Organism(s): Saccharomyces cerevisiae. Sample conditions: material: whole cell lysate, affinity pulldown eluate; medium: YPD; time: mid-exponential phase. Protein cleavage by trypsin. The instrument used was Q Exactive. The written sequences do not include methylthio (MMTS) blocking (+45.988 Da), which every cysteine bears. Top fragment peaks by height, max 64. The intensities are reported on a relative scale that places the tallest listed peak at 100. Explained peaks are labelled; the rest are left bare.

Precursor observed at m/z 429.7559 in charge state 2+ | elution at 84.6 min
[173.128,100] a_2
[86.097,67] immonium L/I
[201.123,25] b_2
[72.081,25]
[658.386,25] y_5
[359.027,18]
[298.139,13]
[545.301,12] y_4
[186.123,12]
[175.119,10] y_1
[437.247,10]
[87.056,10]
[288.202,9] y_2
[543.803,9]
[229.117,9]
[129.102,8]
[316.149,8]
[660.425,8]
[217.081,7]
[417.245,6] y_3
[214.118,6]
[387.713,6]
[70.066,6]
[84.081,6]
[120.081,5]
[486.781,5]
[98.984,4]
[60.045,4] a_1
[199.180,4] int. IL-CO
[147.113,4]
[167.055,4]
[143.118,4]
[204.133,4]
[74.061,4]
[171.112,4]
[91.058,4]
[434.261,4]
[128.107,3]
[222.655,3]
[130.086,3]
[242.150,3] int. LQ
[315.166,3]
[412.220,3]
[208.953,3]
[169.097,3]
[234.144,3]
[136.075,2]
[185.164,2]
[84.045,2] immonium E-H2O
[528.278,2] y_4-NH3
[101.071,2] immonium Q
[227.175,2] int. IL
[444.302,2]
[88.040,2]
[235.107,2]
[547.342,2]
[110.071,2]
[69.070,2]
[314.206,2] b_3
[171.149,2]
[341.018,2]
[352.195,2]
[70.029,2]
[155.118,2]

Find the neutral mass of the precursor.
857.497 Da = 2 × (m/z − 1.00728).

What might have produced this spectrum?
SILQEIR
Certainty: confident, 99%
Other contenders: none

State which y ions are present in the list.
y1, y2, y3, y4 and y5.

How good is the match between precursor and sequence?
That is an error of +0.2 ppm, since the calculated m/z is 429.7558.

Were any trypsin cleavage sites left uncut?
No missed cleavages.

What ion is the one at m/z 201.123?
m/z 201.123 is b_2: the first 2 residues (SI), charge 1+.